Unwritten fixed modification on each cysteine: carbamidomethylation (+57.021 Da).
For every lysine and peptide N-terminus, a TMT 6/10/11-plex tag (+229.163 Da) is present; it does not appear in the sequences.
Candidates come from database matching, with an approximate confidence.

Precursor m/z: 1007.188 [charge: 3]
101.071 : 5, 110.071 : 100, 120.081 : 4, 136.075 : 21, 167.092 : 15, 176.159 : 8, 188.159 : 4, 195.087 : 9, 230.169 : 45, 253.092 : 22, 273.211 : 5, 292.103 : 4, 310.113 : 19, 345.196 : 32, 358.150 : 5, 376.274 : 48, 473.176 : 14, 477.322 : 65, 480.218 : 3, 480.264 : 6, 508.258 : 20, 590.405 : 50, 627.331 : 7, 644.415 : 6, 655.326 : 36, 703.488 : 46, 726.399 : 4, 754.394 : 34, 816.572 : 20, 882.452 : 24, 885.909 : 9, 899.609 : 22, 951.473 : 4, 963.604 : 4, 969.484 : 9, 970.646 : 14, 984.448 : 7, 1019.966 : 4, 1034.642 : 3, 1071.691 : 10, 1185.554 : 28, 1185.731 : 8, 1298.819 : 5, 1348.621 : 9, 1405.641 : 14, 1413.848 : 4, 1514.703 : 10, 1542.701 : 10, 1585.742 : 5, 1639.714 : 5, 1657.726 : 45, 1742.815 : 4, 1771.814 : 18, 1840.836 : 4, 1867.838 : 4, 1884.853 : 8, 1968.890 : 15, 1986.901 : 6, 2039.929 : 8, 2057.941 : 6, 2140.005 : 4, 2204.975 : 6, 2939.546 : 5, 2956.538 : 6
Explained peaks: 110.071 = immonium H; 477.322 = y2; 590.405 = y3; 376.274 = y1; 703.488 = y4; 230.169 = cleaved tag; 1657.726 = b12; 655.326 = b3; 754.394 = b4; 345.196 = b1; 1185.554 = b8; 882.452 = b5; 253.092 = internal-HD; 899.609 = y6-CH4SO; 136.075 = immonium Y; 508.258 = b2; 816.572 = y5; 310.113 = internal-GHD; 167.092 = internal-GH-CO; 1968.890 = b15-NH3; 970.646 = y7-CH4SO; 1405.641 = b10; 473.176 = internal-DYGH; 1542.701 = b11; 1071.691 = y8-CH4SO; 1514.703 = a11; 969.484 = b6; 1348.621 = b9; 195.087 = internal-GH; 885.909 = b13^2+; 1185.731 = y9-CH4SO; 1884.853 = b14; 627.331 = a3; 984.448 = b15-H2O^2+; 480.264 = a2; 1639.714 = b12-H2O; 101.071 = immonium Q; 358.150 = internal-YGH; 1298.819 = y10-CH4SO; 120.081 = immonium F; 726.399 = a4; 1867.838 = b14-NH3; 963.604 = y6; 951.473 = b6-H2O; 1413.848 = y11-CH4SO; 1019.966 = b16-H2O^2+; 480.218 = internal-HDLN; 1034.642 = y7
What it could be:
1. DYFVQSTDYGHDLNTAM(ox)ILLTK [99%]
Chemical formula: C130[13C]8H213N29[15N]2O42S
Matched intensity: 90%
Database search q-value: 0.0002
Source protein: Spectrin beta chain (NEMVEDRAFT_v1g165235, A7S1C0)
Position in protein: 631-652
Species: Nematostella vectensis
Order not shown by the fragments: T7-D8

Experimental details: The sample comes from Nematostella vectensis. Sample conditions: material: decellularized mesoglea (extracellular matrix). The peptides result from digestion with trypsin. Instrument: Q Exactive.